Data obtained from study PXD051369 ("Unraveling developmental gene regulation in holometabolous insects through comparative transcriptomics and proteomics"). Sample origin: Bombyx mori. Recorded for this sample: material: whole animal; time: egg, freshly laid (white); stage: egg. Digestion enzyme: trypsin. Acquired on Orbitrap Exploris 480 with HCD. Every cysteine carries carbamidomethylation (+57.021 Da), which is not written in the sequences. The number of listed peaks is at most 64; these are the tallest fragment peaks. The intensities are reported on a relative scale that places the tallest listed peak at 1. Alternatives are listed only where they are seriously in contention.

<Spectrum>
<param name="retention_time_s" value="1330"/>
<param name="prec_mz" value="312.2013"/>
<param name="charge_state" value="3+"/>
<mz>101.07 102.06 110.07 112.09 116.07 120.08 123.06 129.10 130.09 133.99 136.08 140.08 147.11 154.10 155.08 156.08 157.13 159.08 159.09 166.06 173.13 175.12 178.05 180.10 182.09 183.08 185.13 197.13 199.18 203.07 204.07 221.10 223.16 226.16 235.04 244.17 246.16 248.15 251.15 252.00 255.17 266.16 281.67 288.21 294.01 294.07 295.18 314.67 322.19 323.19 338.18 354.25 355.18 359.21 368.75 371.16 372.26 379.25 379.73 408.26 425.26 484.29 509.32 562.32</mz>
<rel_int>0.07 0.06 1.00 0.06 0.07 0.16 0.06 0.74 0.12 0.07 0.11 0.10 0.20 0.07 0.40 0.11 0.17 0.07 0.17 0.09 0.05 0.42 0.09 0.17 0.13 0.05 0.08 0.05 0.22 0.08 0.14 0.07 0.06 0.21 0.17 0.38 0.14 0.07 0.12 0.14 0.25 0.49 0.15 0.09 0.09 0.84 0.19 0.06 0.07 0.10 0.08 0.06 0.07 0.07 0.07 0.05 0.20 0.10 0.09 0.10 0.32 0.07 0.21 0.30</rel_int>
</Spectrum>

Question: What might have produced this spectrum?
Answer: QALIHKPK
Probability: 99%
Lower-ranked matches: n/a

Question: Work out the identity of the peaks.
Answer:
101.07  a1
110.07  immonium H
129.10  y1-H2O
130.09  y1-NH3
147.11  y1
182.09  b2-H2O
183.08  b2-NH3
226.16  y2-H2O
244.17  y2
255.17  y4(2+)
295.18  b3-H2O
354.25  y3-H2O
372.26  y3
379.25  IHK internal
408.26  b4-H2O
509.32  y4

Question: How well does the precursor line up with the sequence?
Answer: Taking 312.1993 as the calculated m/z, the error equals +6.5 ppm.